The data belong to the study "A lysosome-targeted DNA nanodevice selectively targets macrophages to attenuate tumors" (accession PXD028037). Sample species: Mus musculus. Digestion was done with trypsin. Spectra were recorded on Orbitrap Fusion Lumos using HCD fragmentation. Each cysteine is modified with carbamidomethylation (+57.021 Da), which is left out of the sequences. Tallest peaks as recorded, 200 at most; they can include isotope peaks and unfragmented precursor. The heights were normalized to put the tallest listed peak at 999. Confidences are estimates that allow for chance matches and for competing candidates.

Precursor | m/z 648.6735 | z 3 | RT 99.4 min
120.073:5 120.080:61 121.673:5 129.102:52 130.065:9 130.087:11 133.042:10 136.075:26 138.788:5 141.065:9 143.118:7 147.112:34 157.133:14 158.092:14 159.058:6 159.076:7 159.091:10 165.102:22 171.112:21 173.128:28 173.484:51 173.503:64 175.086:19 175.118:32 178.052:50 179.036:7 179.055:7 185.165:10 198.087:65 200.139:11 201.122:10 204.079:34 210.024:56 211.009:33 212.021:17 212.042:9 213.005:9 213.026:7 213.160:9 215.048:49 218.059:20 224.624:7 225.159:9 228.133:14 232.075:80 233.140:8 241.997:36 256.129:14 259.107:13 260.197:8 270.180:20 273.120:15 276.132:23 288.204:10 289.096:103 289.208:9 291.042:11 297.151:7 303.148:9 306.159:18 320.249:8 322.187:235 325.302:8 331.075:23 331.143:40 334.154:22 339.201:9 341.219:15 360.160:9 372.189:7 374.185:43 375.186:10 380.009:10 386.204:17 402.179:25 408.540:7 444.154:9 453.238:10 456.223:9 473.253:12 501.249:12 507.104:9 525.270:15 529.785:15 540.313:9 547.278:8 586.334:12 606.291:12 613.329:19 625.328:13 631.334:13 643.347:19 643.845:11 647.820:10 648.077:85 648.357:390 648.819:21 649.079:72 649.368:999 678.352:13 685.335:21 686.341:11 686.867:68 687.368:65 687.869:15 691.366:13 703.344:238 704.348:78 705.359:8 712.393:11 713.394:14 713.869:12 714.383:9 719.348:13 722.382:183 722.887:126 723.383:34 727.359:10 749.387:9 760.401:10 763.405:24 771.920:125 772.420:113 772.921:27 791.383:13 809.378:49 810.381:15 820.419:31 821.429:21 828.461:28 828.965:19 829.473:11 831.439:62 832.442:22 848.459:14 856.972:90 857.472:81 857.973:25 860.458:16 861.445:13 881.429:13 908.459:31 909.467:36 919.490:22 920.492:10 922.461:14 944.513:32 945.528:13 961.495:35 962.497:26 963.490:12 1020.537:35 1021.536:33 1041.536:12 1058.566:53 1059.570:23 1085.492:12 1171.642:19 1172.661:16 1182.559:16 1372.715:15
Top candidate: ACGLVASNLNLKPGECLK, probability 0.99
Monoisotopic mass: 1942.9969 Da
Mass error: +0.9 ppm
Source protein: Galectin-1 (Lgals1, P16045)
Organism: Mus musculus
Order taken from the database: A1-C2, G14-C16
Assignments:
147.11 y1
260.20 y2
606.29 y5
703.34 y6
831.44 y7
944.51 y8
1058.57 y9
529.79 y9²⁺
1171.64 y10
586.33 y10²⁺
643.35 y11²⁺
1372.72 y12
686.87 y12²⁺
722.38 y13²⁺
771.92 y14²⁺
828.46 y15²⁺
856.97 y16²⁺
232.08 b2
289.10 b3
402.18 b4
501.25 b5
129.10 y1-H2O
130.09 y1-NH3
685.34 y6-H2O
1041.54 y9-NH3
678.35 y12-NH3²⁺
713.87 y13-NH3²⁺
763.41 y14-NH3²⁺
848.46 y16-NH3²⁺
204.08 a2
374.19 a4
473.25 a5
141.07 int. AS-H2O
143.12 int. GL-CO
159.08 int. AS
171.11 int. GL
185.17 int. LV-CO
200.14 int. NL-CO
213.16 int. LV
218.06 int. CG
228.13 int. NL
270.18 int. GLV
273.12 int. ASN
331.14 int. CGL
341.22 int. LNL
372.19 int. VASN
386.20 int. ASNL
444.15 int. PGEC
133.04 imm C(cam)
375.19 a4 iso1
643.85 y11²⁺ iso1
686.34 y6-H2O iso1
687.37 y12²⁺ iso1
687.87 y12²⁺ iso2
704.35 y6 iso1
722.89 y13²⁺ iso1
723.38 y13²⁺ iso2
772.42 y14²⁺ iso1
772.92 y14²⁺ iso2
828.97 y15²⁺ iso1
829.47 y15²⁺ iso2
832.44 y7 iso1
857.47 y16²⁺ iso1
857.97 y16²⁺ iso2
1059.57 y9 iso1